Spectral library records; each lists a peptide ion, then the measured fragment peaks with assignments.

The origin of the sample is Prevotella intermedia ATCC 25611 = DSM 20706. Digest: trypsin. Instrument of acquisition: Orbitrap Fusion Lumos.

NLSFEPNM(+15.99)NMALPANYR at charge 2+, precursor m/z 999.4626
120.0804; I=3 [immonium F]
175.1185; I=4 [y1]
200.1390; I=19 [a2]
207.1125; I=7 [int SF-28]
212.1025; I=4 [int PN]
228.1339; I=24 [b2]
235.1074; I=7 [int SF]
277.1180; I=3 [int FE]
297.1555; I=21 [b3-18]
315.1659; I=7 [b3]
338.1819; I=5 [y2]
359.1379; I=5 [int PNM(+15.99)]
364.1499; I=5 [int SFE]
444.2237; I=6 [b4-18]
452.2249; I=3 [y3]
473.1809; I=5 [int PNM(+15.99)N]
591.2762; I=3 [b5]
603.2881; I=7 [y5-17]
604.2215; I=5 [int PNM(+15.99)NM]
620.3145; I=100 [y5]
658.2322; I=4
672.3290; I=3 [y12-64^2]
675.2581; I=4 [int PNM(+15.99)NMA]
704.3285; I=10 [y12^2]
715.2524; I=4
733.3984; I=21 [y6]
788.3401; I=3
804.4352; I=25 [y7]
935.4761; I=10 [y8]
1049.5176; I=13 [y9]
1132.5546; I=5 [y10-64]
1196.5519; I=4 [y10]
1246.5942; I=4 [y11-64]
1326.6235; I=4
1343.6493; I=59 [y12-64]
1407.6478; I=31 [y12]
1472.6914; I=8 [y13-64]
1536.6885; I=6 [y13]
1619.7579; I=3 [y14-64]
1706.7899; I=4 [y15-64]
Conf.: very high, 99%

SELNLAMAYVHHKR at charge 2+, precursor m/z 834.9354
156.6144; I=9
175.1182; I=32 [y1]
176.9797; I=9
177.1490; I=8
178.2443; I=51
200.1394; I=8 [int LN-28]
204.4880; I=9
217.0813; I=51 [b2]
223.7594; I=8
228.1337; I=23 [int LN]
237.5812; I=9
240.0207; I=8
283.0182; I=8
303.2126; I=13 [y2]
306.1584; I=69
330.1650; I=24 [b3]
341.2182; I=12 [int LNL]
440.2723; I=31 [y3]
444.2072; I=36 [b4]
507.1615; I=10
540.9456; I=10
556.7930; I=17 [y9^2]
557.2914; I=19 [b5]
559.3416; I=10
577.3306; I=47 [y4]
611.3040; I=12 [b6-17]
676.3993; I=21 [y5]
726.6582; I=10
727.3947; I=12
772.8392; I=11
795.5453; I=12
825.9250; I=11 [prec-18^2]
839.4607; I=35 [y6]
881.9877; I=12
910.4971; I=61 [y7]
1024.4987; I=12
1041.5372; I=100 [y8]
1112.5743; I=99 [y9]
1225.6619; I=35 [y10]
1339.6960; I=20 [y11]
Conf.: very high, 99%

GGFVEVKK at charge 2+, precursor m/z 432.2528
84.0804; I=19 [immonium K-17]
86.0961; I=14
87.0549; I=6 [a2]
110.0710; I=34
115.0499; I=6 [b2]
120.0805; I=100 [immonium F]
129.1020; I=48 [y1-18]
130.0860; I=9 [y1-17]
136.0754; I=13
138.0659; I=7
147.1125; I=19 [y1]
159.0913; I=5
164.1181; I=10
175.1187; I=12
177.1020; I=11
205.0968; I=5
209.1394; I=76
219.1490; I=16
228.1705; I=11
229.1181; I=9
237.1344; I=35
247.1441; I=5
257.1971; I=5 [y2-18]
262.1185; I=23 [b3]
275.2076; I=22 [y2]
288.2029; I=15
301.6970; I=4 [y5^2]
333.1920; I=4
342.1293; I=7
374.2760; I=15 [y3]
375.2313; I=11 [y6^2]
403.7415; I=6 [y7^2]
417.2453; I=18
485.3080; I=13 [y4-18]
503.3185; I=32 [y4]
602.3864; I=43 [y5]
612.2972; I=5
629.3245; I=95
728.3919; I=8
749.4543; I=7 [y6]
Conf.: very high, 99%

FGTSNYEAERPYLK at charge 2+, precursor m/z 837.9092
120.0804; I=36 [immonium F]
129.1018; I=14 [y1-18]
130.0857; I=17 [y1-17]
136.0752; I=10 [immonium Y]
147.1125; I=22 [y1]
148.9070; I=13
148.9147; I=22
148.9316; I=24
148.9393; I=15
171.0760; I=10
202.0815; I=9 [int SN]
205.0967; I=34 [b2]
260.1388; I=9
260.1965; I=15 [y2]
261.1227; I=16 [int PY]
306.1440; I=14 [b3]
347.1719; I=9
375.1671; I=9 [b4-18]
444.1869; I=14
472.1833; I=12
490.1922; I=14 [b5-17]
520.3124; I=32 [y4]
625.2617; I=14
676.4130; I=32 [y5]
685.3413; I=11 [y11^2]
735.8650; I=12 [y12^2]
764.3723; I=9 [y13^2]
764.8782; I=14 [y13^2 13C]
805.4562; I=21 [y6]
829.4016; I=24 [prec-17^2]
876.4921; I=80 [y7]
987.5237; I=18 [y8-18]
1005.5341; I=100 [y8]
1155.5118; I=14 [b10]
1156.5144; I=17 [b10 13C]
1168.5986; I=49 [y9]
1169.5996; I=55 [y9 13C]
1282.6365; I=31 [y10]
1369.6685; I=34 [y11]
1528.7139; I=11 [b13]
Conf.: very high, 99%

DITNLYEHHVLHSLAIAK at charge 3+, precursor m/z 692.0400
110.0710; I=6 [immonium H]
129.1020; I=7 [y1-18]
147.1126; I=7 [y1]
148.9249; I=11
148.9330; I=6
200.1393; I=5 [y2-18]
201.1233; I=100 [a2]
216.0979; I=12 [int TN]
218.1499; I=15 [y2]
229.1183; I=29 [b2]
312.1559; I=6 [b3-18]
330.1661; I=7 [b3]
331.2341; I=7 [y3]
402.2715; I=5 [y4]
426.1987; I=5 [b4-18]
444.2095; I=6 [b4]
544.8329; I=5 [y10^2]
594.3002; I=9
602.3879; I=7 [y6]
613.3611; I=10 [y11^2]
616.0038; I=10 [y16^3]
650.8425; I=5
677.8837; I=6 [y12^2]
707.8650; I=9
739.4462; I=14 [y7]
758.3887; I=22
759.4130; I=27 [y13^2]
764.4066; I=7
814.9308; I=6
815.9556; I=20 [y14^2]
852.5294; I=14 [y8]
864.4649; I=5 [y15-17^2]
872.4439; I=8 [b15^2]
872.9727; I=18 [y15^2]
895.4052; I=5
914.9905; I=8 [y16-17^2]
923.5019; I=49 [y16^2]
951.5985; I=8 [y9]
1088.6567; I=14 [y10]
1123.5145; I=5 [b9]
Conf.: very high, 99%